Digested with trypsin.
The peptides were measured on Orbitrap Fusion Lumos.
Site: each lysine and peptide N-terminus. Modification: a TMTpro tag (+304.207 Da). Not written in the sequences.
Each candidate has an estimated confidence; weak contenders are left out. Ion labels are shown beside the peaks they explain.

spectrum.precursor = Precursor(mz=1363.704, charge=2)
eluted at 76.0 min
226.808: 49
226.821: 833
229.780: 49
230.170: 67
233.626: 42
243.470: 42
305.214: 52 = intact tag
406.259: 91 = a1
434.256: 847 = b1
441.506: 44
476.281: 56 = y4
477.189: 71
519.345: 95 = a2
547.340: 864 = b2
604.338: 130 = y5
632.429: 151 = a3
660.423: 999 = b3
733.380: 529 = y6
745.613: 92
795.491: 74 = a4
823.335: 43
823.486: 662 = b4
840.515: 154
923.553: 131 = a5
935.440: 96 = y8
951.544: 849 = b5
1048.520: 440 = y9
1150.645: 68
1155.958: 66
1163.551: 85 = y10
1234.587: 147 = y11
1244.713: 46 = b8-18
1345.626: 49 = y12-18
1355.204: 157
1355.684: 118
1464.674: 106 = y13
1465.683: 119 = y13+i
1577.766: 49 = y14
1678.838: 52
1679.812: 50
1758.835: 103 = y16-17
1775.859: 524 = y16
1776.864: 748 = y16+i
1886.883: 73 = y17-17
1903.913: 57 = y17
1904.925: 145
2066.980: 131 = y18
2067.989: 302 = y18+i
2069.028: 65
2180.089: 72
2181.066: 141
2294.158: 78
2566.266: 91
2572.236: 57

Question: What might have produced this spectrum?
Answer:
* ELIYQPTLTEADLSDEQTVTR - 0.99

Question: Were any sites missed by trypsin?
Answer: It has none.

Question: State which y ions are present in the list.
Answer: y4, y5, y6, y8, y9, y10, y11, y13, y14, y16, y17 and y18.

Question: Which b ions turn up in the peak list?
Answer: b1, b2, b3, b4 and b5.

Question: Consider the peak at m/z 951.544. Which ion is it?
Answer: For m/z 951.544, the assignment is b5: the first 5 residues (ELIYQ), charge 1+.